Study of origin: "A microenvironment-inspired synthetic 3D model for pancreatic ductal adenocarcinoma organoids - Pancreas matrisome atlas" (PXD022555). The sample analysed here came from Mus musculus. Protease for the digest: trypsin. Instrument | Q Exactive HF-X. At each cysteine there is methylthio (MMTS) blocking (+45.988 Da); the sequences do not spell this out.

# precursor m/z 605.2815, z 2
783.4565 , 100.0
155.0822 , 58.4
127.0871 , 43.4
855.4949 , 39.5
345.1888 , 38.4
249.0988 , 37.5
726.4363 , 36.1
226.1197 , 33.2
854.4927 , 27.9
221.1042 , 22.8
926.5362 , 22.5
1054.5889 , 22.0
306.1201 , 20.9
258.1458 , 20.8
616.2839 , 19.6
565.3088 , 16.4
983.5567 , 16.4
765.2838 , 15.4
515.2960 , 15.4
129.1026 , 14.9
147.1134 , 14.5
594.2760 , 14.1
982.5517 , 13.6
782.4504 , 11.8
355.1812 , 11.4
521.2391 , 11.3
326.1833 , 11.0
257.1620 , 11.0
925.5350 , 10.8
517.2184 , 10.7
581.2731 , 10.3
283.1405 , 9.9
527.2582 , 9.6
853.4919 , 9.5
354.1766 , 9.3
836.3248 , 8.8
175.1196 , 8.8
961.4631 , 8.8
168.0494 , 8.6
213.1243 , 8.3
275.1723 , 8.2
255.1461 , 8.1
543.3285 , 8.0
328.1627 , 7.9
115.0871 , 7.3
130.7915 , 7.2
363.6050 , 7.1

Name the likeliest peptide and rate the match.
[-17.0265]-QHGPNVCAVQK 0.99

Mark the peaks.
y1-H2O (129.10), y1 (147.11), a2 (221.10), b2 (249.10), y2-H2O (257.16), y2-NH3 (258.15), y2 (275.17), b3 (306.12), b5 (517.22), y5 (594.28), b6 (616.28), b7 (765.28), b8 (836.32), y9 (961.46)

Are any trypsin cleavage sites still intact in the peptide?
No.